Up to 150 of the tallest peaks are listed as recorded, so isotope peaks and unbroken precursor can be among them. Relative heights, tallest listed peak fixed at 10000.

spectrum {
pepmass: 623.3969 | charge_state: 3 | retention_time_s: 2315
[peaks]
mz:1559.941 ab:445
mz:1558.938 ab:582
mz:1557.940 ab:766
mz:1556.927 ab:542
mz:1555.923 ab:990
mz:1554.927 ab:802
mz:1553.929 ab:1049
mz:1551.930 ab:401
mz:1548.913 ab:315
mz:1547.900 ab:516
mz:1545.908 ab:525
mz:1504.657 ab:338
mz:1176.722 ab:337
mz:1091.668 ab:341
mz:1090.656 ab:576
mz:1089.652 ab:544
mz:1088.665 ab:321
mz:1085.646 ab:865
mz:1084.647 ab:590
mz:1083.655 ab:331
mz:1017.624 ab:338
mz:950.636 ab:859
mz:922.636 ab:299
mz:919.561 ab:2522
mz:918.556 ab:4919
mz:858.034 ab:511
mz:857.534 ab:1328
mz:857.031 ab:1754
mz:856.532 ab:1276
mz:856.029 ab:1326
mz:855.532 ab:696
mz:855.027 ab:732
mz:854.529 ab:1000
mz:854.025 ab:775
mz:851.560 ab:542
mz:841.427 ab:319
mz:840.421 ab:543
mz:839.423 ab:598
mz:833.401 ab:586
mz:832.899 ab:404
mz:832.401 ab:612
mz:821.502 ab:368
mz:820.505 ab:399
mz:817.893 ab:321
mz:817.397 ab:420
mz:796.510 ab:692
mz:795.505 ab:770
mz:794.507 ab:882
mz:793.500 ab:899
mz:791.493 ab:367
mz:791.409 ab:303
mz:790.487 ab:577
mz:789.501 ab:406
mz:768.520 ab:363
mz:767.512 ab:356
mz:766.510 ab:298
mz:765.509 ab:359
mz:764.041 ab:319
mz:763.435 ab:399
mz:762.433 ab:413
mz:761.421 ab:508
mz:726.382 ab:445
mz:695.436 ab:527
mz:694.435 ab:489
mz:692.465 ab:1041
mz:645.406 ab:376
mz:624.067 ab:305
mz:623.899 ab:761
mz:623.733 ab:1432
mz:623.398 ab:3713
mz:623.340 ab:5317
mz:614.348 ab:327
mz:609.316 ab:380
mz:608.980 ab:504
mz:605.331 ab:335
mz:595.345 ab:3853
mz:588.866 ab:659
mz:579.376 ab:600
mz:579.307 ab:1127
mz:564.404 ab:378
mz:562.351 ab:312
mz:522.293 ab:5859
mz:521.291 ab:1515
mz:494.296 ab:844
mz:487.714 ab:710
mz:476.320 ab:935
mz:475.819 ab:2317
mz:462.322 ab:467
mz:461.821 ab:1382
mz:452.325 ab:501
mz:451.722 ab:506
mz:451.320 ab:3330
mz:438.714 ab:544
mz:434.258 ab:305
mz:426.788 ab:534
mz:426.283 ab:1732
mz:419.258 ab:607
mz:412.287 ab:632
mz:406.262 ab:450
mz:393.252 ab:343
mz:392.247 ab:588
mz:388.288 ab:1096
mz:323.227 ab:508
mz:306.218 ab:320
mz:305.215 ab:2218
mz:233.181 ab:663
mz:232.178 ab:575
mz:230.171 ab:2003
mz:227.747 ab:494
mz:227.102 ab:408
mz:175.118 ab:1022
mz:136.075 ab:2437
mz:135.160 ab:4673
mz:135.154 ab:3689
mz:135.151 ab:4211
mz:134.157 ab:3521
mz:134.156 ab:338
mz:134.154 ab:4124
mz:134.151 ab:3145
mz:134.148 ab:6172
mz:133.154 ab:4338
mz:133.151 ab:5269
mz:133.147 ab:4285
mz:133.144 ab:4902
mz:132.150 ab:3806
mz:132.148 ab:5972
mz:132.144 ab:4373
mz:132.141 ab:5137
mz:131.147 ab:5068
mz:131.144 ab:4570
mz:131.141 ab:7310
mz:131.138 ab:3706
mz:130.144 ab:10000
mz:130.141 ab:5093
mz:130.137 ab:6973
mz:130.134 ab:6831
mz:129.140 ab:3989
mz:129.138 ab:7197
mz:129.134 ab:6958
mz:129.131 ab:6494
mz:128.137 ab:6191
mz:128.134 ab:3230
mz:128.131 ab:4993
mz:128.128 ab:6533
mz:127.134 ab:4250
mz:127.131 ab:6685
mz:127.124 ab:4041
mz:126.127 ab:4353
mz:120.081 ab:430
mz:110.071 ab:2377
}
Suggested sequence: [TMTpro]-NK[TMTpro]VPELQK[TMTpro], probability 0.99
Mods: a TMTpro tag on the N-terminus, a TMTpro tag on K2 and a TMTpro tag on K8; Elemental formula: C66[13C]21H149N15[15N]6O22; Share of listed intensity explained: 74%; Bonds covered: 6 of 7; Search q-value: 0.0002; Protein match: Cytochrome c oxidase subunit 7A2-like, mitochondrial (COX7A2L, O14548); Position in protein: 58-65
Annotated peaks: 126.127 reporter ion, 127.124 reporter ion, 127.131 reporter ion, 127.134 reporter ion, 128.128 reporter ion, 128.131 reporter ion, 128.134 reporter ion, 128.137 reporter ion, 129.131 reporter ion, 129.134 reporter ion, 129.138 reporter ion, 129.140 reporter ion, 130.134 reporter ion, 130.137 reporter ion, 130.141 reporter ion, 130.144 reporter ion, 131.138 reporter ion, 131.141 reporter ion, 131.144 reporter ion, 131.147 reporter ion, 132.141 reporter ion, 132.144 reporter ion, 132.148 reporter ion, 132.150 reporter ion, 133.144 reporter ion, 133.147 reporter ion, 133.151 reporter ion, 133.154 reporter ion, 134.148 reporter ion, 134.151 reporter ion, 134.154 reporter ion, 134.156 reporter ion, 134.157 reporter ion, 135.151 reporter ion, 135.154 reporter ion, 135.160 reporter ion, 305.215 cleaved tag, 306.218 cleaved tag iso1, 419.258 b1, 426.283 b2++, 426.788 b2++ iso1, 451.320 y1, 452.325 y1 iso1, 475.819 b3++, 476.320 b3++ iso1, 562.351 y2-NH3, 579.376 y2, 588.866 b5++, 623.398 parent+++, 623.733 parent+++ iso1, 624.067 parent+++ iso2, 645.406 b6++, 692.465 y3, 851.560 b2, 918.556 y5, 919.561 y5 iso1, 922.636 a3, 950.636 b3, 1017.624 y6, 1176.722 b5

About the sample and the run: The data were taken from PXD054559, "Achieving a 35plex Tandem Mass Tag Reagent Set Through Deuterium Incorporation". Origin (species): Homo sapiens. Recorded for this sample: material: cells. Digestion was done with trypsin. Method used for fragmentation: HCD.